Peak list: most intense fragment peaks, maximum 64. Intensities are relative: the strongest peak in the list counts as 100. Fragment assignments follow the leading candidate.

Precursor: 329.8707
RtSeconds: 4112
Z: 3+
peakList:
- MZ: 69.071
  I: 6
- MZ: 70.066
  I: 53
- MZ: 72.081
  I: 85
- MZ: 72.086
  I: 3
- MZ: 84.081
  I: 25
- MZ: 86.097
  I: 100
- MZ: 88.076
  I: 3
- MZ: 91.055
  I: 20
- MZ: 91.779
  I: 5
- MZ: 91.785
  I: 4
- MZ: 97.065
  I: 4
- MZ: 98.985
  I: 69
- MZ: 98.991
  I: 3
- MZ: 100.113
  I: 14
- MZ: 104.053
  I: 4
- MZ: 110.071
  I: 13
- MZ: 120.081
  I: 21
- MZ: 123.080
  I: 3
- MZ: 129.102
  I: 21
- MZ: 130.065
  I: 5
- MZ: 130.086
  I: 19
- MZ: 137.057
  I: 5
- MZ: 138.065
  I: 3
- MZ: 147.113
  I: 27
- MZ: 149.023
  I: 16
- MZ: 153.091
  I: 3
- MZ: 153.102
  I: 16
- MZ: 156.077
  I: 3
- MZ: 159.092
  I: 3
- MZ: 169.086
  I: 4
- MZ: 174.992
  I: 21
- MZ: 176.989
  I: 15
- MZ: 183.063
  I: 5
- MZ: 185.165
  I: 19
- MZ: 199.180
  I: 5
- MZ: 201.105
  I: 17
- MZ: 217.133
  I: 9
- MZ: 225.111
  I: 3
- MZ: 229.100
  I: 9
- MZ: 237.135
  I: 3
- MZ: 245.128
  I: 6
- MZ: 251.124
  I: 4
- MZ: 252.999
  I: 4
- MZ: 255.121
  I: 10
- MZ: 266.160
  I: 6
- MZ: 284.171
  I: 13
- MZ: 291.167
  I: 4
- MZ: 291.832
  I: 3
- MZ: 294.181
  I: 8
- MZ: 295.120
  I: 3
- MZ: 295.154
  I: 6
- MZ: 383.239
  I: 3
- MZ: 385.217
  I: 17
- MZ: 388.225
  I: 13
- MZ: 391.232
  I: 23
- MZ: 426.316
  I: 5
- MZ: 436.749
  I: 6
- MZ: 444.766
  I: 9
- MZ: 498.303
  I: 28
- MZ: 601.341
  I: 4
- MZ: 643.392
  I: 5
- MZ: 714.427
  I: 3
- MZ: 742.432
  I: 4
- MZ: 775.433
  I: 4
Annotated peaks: 147.113 = y1, 294.181 = y2, 391.232 = y3, 775.433 = y6, 388.225 = y6(2+), 444.766 = y7(2+), 129.102 = y1-H2O, 130.086 = y1-NH3, 185.165 = a2, 217.133 = PF-CO internal, 245.128 = PF internal, 385.217 = IRD internal, 498.303 = LIRD internal, 70.066 = imm P, 72.081 = imm V, 84.081 = imm K-NH3, 86.097 = imm L/I, 120.081 = imm F
Proposed sequence: VLIRDPFK
P(correct): 0.98
Mods: none
Chemical formula: C47H78N12O11
Calculated mass: 986.5913 Da
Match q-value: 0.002
Protein match: Arsenite methyltransferase (As3mt, Q91WU5)
Protein positions: 342-349
Organism: Mus musculus
Precursor neutral mass: 986.590 Da
Order not shown by the fragments: I3-D5

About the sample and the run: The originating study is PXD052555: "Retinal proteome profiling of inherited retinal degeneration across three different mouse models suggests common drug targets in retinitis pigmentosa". Source species: Mus musculus. The sample: material: retina; genotype: Pde6b rd10 homozygous; health: retinitis pigmentosa model; time: postnatal day 38; setting: dark rearing to postnatal day 28, then cyclic light rearing for 9 days; sex: male. Proteins were cut into peptides with trypsin. Data were collected with HCD fragmentation on Q Exactive.